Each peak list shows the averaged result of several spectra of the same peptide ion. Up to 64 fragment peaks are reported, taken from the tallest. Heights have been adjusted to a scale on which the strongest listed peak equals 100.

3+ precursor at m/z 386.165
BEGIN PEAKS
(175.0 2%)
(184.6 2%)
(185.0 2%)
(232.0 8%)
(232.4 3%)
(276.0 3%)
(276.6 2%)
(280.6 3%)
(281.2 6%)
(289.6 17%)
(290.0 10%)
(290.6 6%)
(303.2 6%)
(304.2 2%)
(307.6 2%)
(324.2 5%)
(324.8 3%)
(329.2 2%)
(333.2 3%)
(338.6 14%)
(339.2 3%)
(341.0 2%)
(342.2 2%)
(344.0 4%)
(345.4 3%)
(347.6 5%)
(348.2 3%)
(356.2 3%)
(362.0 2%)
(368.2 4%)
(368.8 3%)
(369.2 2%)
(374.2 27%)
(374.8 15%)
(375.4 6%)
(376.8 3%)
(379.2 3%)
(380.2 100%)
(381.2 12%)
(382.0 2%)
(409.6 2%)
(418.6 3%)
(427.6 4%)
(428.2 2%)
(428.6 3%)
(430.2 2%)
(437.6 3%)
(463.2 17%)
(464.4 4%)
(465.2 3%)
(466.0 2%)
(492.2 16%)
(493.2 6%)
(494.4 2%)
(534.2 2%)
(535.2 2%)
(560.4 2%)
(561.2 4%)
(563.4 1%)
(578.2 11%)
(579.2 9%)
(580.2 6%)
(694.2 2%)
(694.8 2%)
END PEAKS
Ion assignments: y2 +QR at 303.2, y3 +C(+57.02) at 463.2, y3²⁺ at 232.0, y4 +D at 578.2, y4²⁺ at 289.6, y5²⁺ +S at 333.2, b3 +RGD at 329.2, b4 +Y at 492.2, b6 +SD at 694.2, b6²⁺ at 347.6, b7²⁺ +C(+57.02) at 427.6, b6-H2O²⁺ at 338.6, precursor-H2O³⁺ at 380.2, y3 iso1 at 464.4, b4 iso1 at 493.2
Suggested sequence: RGDYSDC(+57.02)QR [0.99]
Theoretical neutral mass: 1155.4727 Da
Share of listed intensity explained: 52%

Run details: Sample organism: Danio rerio. Fragment ions were generated by CID. MS2 resolution: low (0.5 m/z tolerance).